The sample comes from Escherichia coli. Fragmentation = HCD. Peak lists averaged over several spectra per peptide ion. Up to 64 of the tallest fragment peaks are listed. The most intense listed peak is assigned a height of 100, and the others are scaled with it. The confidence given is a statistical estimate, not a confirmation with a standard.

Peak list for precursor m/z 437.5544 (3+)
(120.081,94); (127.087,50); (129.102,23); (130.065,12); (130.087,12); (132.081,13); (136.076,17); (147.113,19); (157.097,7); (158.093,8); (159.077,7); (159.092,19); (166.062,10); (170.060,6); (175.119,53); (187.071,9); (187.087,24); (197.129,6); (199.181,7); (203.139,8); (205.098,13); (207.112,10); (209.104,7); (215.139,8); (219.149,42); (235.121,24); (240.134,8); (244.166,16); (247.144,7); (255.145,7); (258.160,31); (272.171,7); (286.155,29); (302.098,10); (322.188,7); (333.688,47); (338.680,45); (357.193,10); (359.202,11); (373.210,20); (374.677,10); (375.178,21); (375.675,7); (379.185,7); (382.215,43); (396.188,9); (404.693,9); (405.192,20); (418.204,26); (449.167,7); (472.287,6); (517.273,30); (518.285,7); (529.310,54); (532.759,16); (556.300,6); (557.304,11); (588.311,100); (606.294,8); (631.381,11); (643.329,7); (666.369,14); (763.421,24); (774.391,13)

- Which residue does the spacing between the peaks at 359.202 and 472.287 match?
  Here the gap is 113.085, a match for leucine or isoleucine (L/I) with its residue mass of 113.084.

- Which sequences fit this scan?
  VFGEDPHGLSPR (confident)

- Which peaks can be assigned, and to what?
  Imm-F 120.081; y1-17 158.093; y1 175.119; a2 219.149; b2 247.144; y2-17 255.145; y2 272.171; b3-18 286.155; GED internal 302.098; y6(2+) 333.688; y3 359.202; y7-18(2+) 373.210; y7(2+) 382.215; FGED internal 449.167; y4 472.287; y5 529.310; y10(2+) 532.759; y11(2+) 606.294; y6 666.369; y7 763.421

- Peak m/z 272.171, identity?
  That peak, m/z 272.171, is y2: the last 2 residues (PR), charge 1+.

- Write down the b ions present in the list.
  b2.

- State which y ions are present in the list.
  y1, y2, y3, y4, y5, y6, y7, y10 and y11.